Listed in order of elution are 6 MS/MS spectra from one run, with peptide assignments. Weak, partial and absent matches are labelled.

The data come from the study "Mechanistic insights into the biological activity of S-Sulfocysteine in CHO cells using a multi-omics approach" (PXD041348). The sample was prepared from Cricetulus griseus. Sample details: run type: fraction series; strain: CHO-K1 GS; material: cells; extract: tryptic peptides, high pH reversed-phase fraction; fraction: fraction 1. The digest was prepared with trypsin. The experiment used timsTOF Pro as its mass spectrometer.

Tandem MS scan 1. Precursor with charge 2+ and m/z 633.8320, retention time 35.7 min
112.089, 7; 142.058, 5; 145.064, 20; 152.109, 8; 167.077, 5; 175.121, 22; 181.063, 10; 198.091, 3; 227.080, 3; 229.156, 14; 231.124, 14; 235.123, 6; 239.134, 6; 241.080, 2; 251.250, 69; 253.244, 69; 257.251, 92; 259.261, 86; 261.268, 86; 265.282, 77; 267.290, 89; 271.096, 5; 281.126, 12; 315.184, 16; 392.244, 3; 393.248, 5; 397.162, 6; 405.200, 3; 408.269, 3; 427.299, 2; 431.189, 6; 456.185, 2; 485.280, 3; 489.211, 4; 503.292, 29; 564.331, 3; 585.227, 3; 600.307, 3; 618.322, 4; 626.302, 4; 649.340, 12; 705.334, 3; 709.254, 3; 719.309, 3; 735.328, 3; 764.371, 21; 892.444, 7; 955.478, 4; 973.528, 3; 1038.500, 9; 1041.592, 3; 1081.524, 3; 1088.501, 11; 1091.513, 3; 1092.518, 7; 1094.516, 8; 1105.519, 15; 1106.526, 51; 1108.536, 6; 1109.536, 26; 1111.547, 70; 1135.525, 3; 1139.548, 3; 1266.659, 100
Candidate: (+304.21)-SQEDQLSR
Certainty: 0.70
Annotation:
112.089, 7 = unassigned; 142.058, 5 = unassigned; 145.064, 20 = unassigned; 152.109, 8 = unassigned; 167.077, 5 = unassigned; 175.121, 22 = y1; 181.063, 10 = unassigned; 198.091, 3 = unassigned; 227.080, 3 = unassigned; 229.156, 14 = unassigned; 231.124, 14 = unassigned; 235.123, 6 = unassigned; 239.134, 6 = unassigned; 241.080, 2 = unassigned; 251.250, 69 = unassigned; 253.244, 69 = unassigned; 257.251, 92 = unassigned; 259.261, 86 = unassigned; 261.268, 86 = unassigned; 265.282, 77 = unassigned; 267.290, 89 = unassigned; 271.096, 5 = unassigned; 281.126, 12 = unassigned; 315.184, 16 = unassigned; 392.244, 3 = b1; 393.248, 5 = unassigned; 397.162, 6 = unassigned; 405.200, 3 = unassigned; 408.269, 3 = unassigned; 427.299, 2 = unassigned; 431.189, 6 = unassigned; 456.185, 2 = unassigned; 485.280, 3 = y4-H2O; 489.211, 4 = unassigned; 503.292, 29 = y4; 564.331, 3 = unassigned; 585.227, 3 = unassigned; 600.307, 3 = y5-H2O; 618.322, 4 = y5; 626.302, 4 = unassigned; 649.340, 12 = b3; 705.334, 3 = unassigned; 709.254, 3 = unassigned; 719.309, 3 = unassigned; 735.328, 3 = unassigned; 764.371, 21 = b4; 892.444, 7 = b5; 955.478, 4 = unassigned; 973.528, 3 = unassigned; 1038.500, 9 = unassigned; 1041.592, 3 = unassigned; 1081.524, 3 = unassigned; 1088.501, 11 = unassigned; 1091.513, 3 = unassigned; 1092.518, 7 = unassigned; 1094.516, 8 = unassigned; 1105.519, 15 = unassigned; 1106.526, 51 = unassigned; 1108.536, 6 = unassigned; 1109.536, 26 = unassigned; 1111.547, 70 = unassigned; 1135.525, 3 = unassigned; 1139.548, 3 = unassigned; 1266.659, 100 = precursor

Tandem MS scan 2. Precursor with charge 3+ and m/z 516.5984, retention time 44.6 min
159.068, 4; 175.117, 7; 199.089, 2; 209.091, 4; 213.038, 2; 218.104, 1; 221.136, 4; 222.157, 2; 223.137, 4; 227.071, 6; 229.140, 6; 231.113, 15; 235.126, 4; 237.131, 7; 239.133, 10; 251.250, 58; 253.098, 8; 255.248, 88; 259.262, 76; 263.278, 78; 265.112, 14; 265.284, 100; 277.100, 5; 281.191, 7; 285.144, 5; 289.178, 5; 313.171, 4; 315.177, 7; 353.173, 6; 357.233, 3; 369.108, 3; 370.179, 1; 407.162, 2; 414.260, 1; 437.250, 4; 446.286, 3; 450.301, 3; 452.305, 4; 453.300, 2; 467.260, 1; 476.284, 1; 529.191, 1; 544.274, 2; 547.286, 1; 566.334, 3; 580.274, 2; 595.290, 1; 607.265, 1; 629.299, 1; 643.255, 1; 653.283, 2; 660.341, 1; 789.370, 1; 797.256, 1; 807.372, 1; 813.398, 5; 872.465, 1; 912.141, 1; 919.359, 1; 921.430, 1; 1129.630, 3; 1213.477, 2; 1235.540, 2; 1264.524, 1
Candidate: unassigned

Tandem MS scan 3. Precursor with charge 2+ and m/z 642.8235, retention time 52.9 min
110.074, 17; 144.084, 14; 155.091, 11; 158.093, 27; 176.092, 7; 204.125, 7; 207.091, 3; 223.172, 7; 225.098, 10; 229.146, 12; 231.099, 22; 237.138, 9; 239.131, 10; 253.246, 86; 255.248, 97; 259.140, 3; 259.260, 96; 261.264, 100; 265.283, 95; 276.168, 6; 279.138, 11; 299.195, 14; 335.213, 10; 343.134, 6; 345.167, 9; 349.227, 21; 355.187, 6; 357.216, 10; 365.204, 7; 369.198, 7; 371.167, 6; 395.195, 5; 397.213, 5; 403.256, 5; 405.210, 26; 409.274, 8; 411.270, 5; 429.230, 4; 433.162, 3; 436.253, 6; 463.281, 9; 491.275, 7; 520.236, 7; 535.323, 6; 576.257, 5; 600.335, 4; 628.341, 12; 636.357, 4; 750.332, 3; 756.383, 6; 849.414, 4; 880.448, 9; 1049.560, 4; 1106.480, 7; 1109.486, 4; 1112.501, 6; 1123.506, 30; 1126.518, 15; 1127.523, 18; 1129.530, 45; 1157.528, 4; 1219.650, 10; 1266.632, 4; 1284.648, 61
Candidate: (+304.21)-MVTEDETR
Certainty: 0.75
Annotation:
110.074, 17 = unassigned; 144.084, 14 = unassigned; 155.091, 11 = unassigned; 158.093, 27 = y1-NH3; 176.092, 7 = unassigned; 204.125, 7 = unassigned; 207.091, 3 = unassigned; 223.172, 7 = unassigned; 225.098, 10 = unassigned; 229.146, 12 = unassigned; 231.099, 22 = unassigned; 237.138, 9 = unassigned; 239.131, 10 = unassigned; 253.246, 86 = unassigned; 255.248, 97 = unassigned; 259.140, 3 = y2-NH3; 259.260, 96 = unassigned; 261.264, 100 = unassigned; 265.283, 95 = unassigned; 276.168, 6 = y2; 279.138, 11 = unassigned; 299.195, 14 = unassigned; 335.213, 10 = unassigned; 343.134, 6 = unassigned; 345.167, 9 = unassigned; 349.227, 21 = unassigned; 355.187, 6 = unassigned; 357.216, 10 = unassigned; 365.204, 7 = unassigned; 369.198, 7 = unassigned; 371.167, 6 = unassigned; 395.195, 5 = unassigned; 397.213, 5 = unassigned; 403.256, 5 = unassigned; 405.210, 26 = y3; 409.274, 8 = unassigned; 411.270, 5 = unassigned; 429.230, 4 = unassigned; 433.162, 3 = unassigned; 436.253, 6 = b1; 463.281, 9 = unassigned; 491.275, 7 = unassigned; 520.236, 7 = y4; 535.323, 6 = b2; 576.257, 5 = unassigned; 600.335, 4 = unassigned; 628.341, 12 = unassigned; 636.357, 4 = unassigned; 750.332, 3 = y6; 756.383, 6 = unassigned; 849.414, 4 = unassigned; 880.448, 9 = b5; 1049.560, 4 = unassigned; 1106.480, 7 = unassigned; 1109.486, 4 = unassigned; 1112.501, 6 = unassigned; 1123.506, 30 = unassigned; 1126.518, 15 = unassigned; 1127.523, 18 = unassigned; 1129.530, 45 = unassigned; 1157.528, 4 = unassigned; 1219.650, 10 = unassigned; 1266.632, 4 = unassigned; 1284.648, 61 = precursor

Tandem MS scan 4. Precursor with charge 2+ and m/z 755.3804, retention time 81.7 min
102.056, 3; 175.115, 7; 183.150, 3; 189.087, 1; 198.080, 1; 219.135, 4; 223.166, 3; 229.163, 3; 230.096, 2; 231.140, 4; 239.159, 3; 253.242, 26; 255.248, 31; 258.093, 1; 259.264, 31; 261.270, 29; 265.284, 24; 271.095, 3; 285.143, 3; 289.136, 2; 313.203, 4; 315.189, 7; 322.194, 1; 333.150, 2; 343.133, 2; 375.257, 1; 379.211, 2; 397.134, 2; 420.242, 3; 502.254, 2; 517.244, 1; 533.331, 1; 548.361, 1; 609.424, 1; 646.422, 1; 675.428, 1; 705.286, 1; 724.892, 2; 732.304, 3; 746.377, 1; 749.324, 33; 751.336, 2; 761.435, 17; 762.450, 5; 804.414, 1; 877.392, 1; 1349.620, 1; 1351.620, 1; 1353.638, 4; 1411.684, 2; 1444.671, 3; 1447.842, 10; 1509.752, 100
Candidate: (+304.21)-DLIDPC(+57.02)TSER
Certainty: 0.55
Annotation:
102.056, 3 = immonium E; 175.115, 7 = unassigned; 183.150, 3 = unassigned; 189.087, 1 = unassigned; 198.080, 1 = unassigned; 219.135, 4 = unassigned; 223.166, 3 = unassigned; 229.163, 3 = unassigned; 230.096, 2 = unassigned; 231.140, 4 = unassigned; 239.159, 3 = unassigned; 253.242, 26 = unassigned; 255.248, 31 = unassigned; 258.093, 1 = unassigned; 259.264, 31 = unassigned; 261.270, 29 = unassigned; 265.284, 24 = unassigned; 271.095, 3 = unassigned; 285.143, 3 = unassigned; 289.136, 2 = unassigned; 313.203, 4 = unassigned; 315.189, 7 = unassigned; 322.194, 1 = unassigned; 333.150, 2 = unassigned; 343.133, 2 = unassigned; 375.257, 1 = unassigned; 379.211, 2 = unassigned; 397.134, 2 = unassigned; 420.242, 3 = b1; 502.254, 2 = unassigned; 517.244, 1 = unassigned; 533.331, 1 = b2; 548.361, 1 = unassigned; 609.424, 1 = unassigned; 646.422, 1 = b3; 675.428, 1 = unassigned; 705.286, 1 = unassigned; 724.892, 2 = unassigned; 732.304, 3 = y6-NH3; 746.377, 1 = precursor-H2O^2; 749.324, 33 = y6; 751.336, 2 = unassigned; 761.435, 17 = b4; 762.450, 5 = unassigned; 804.414, 1 = unassigned; 877.392, 1 = unassigned; 1349.620, 1 = unassigned; 1351.620, 1 = unassigned; 1353.638, 4 = unassigned; 1411.684, 2 = unassigned; 1444.671, 3 = unassigned; 1447.842, 10 = unassigned; 1509.752, 100 = precursor

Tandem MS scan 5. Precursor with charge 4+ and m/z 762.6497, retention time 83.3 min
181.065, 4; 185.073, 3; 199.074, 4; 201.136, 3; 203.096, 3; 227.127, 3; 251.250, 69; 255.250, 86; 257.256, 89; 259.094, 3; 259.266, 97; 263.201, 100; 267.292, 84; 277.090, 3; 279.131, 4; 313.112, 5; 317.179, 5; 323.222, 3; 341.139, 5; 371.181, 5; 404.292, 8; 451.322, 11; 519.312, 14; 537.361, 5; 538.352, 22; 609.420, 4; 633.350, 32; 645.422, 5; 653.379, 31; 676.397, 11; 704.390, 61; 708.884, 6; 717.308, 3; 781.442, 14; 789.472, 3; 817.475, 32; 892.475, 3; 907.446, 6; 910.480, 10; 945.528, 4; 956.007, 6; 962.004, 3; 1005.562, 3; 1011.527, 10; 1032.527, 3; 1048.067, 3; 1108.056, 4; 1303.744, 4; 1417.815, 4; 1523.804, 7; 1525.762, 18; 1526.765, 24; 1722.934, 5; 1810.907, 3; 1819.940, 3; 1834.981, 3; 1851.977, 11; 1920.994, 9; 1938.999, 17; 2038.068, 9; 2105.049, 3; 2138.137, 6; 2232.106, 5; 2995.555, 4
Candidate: unknown

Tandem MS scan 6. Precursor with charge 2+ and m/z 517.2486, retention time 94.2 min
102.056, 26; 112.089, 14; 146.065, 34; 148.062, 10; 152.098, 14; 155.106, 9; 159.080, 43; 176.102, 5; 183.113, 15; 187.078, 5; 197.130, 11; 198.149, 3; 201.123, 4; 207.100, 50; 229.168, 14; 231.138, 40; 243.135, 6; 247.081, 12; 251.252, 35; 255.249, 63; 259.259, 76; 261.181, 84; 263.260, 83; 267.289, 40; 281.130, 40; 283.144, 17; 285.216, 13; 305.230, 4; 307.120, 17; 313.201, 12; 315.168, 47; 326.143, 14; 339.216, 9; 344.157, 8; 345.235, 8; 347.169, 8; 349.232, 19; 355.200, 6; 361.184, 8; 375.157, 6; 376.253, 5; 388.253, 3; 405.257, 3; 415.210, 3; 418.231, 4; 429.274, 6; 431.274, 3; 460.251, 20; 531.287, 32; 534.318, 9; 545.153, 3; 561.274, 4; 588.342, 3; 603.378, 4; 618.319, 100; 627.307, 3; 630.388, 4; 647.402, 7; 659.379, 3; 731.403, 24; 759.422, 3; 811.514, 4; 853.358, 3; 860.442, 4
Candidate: (+42.01)-MELSAVGER
Certainty: 0.80
Annotation:
102.056, 26 = immonium E; 112.089, 14 = unassigned; 146.065, 34 = a1; 148.062, 10 = unassigned; 152.098, 14 = unassigned; 155.106, 9 = unassigned; 159.080, 43 = unassigned; 176.102, 5 = unassigned; 183.113, 15 = unassigned; 187.078, 5 = unassigned; 197.130, 11 = unassigned; 198.149, 3 = unassigned; 201.123, 4 = unassigned; 207.100, 50 = unassigned; 229.168, 14 = unassigned; 231.138, 40 = unassigned; 243.135, 6 = unassigned; 247.081, 12 = unassigned; 251.252, 35 = unassigned; 255.249, 63 = unassigned; 259.259, 76 = unassigned; 261.181, 84 = unassigned; 263.260, 83 = unassigned; 267.289, 40 = unassigned; 281.130, 40 = unassigned; 283.144, 17 = unassigned; 285.216, 13 = unassigned; 305.230, 4 = unassigned; 307.120, 17 = unassigned; 313.201, 12 = unassigned; 315.168, 47 = unassigned; 326.143, 14 = unassigned; 339.216, 9 = unassigned; 344.157, 8 = y3-NH3; 345.235, 8 = unassigned; 347.169, 8 = unassigned; 349.232, 19 = unassigned; 355.200, 6 = unassigned; 361.184, 8 = y3; 375.157, 6 = unassigned; 376.253, 5 = unassigned; 388.253, 3 = unassigned; 405.257, 3 = unassigned; 415.210, 3 = unassigned; 418.231, 4 = unassigned; 429.274, 6 = unassigned; 431.274, 3 = unassigned; 460.251, 20 = y4; 531.287, 32 = y5; 534.318, 9 = unassigned; 545.153, 3 = unassigned; 561.274, 4 = unassigned; 588.342, 3 = unassigned; 603.378, 4 = unassigned; 618.319, 100 = y6; 627.307, 3 = unassigned; 630.388, 4 = unassigned; 647.402, 7 = unassigned; 659.379, 3 = unassigned; 731.403, 24 = y7; 759.422, 3 = unassigned; 811.514, 4 = unassigned; 853.358, 3 = unassigned; 860.442, 4 = y8